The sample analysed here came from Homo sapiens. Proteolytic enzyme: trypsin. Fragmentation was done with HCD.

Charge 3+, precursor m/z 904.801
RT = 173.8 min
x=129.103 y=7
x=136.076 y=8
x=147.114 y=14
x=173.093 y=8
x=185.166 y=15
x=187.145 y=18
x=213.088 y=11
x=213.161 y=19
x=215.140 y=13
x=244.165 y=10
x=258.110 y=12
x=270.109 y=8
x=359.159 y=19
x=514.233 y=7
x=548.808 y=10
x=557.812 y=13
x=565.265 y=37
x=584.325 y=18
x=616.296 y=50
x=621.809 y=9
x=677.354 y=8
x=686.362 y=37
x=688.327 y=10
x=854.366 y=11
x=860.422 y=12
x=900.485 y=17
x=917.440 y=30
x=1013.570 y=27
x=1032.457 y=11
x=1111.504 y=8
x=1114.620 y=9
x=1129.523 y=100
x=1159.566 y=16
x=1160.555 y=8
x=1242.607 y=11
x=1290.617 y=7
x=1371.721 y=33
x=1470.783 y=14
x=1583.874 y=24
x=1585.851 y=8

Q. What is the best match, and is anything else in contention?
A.
1) VLEDSRTVLTAADVLPDGPFPQDEK (99%)

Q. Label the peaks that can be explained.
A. 147.114 [y1], 616.296 [y5], 860.422 [y7], 917.440 [y8], 1129.523 [y10], 565.265 [y10^2], 1242.607 [y11], 621.809 [y11^2], 213.161 [b2], 900.485 [b8], 1013.570 [b9], 1114.620 [b10], 557.812 [b10^2], 1371.721 [b13], 686.362 [b13^2], 1470.783 [b14], 1583.874 [b15], 129.103 [y1-18], 1111.504 [y10-18], 548.808 [b10-18^2], 584.325 [b11-18^2], 677.354 [b13-18^2], 185.166 [a2], 173.093 [int TA], 187.145 [int LT-28], 213.088 [int PD], 215.140 [int LT], 258.110 [int AAD], 270.109 [int PDG], 359.159 [int TAAD], 514.233 [int PDGPF]